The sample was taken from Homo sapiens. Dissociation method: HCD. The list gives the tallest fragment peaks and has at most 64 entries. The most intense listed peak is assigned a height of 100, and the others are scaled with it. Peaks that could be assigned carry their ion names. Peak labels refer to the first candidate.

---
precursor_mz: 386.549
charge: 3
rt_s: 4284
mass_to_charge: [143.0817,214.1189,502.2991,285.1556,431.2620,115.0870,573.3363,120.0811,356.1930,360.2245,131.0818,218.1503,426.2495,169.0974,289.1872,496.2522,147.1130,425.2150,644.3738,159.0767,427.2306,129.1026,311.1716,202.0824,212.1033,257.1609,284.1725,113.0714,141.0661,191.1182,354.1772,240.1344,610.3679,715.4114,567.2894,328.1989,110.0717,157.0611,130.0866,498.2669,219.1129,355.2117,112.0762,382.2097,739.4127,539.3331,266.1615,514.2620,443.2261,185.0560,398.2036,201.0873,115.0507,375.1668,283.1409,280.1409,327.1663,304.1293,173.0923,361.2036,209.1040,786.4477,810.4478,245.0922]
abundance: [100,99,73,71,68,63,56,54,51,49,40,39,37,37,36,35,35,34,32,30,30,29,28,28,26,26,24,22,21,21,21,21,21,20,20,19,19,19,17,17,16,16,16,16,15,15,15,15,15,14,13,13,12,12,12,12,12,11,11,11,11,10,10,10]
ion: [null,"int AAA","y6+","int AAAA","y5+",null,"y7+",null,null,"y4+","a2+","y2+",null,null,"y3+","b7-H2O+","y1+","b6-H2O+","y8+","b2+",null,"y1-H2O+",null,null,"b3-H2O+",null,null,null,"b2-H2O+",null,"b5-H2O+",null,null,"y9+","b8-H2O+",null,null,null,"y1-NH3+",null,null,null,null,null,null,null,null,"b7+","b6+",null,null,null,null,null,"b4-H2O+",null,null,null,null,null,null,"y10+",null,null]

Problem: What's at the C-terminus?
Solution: Lysine (K).

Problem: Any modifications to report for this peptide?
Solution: Modifications to report: none.

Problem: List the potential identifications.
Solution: SAAAAAAAAAAAAAK
How sure: firm, 99%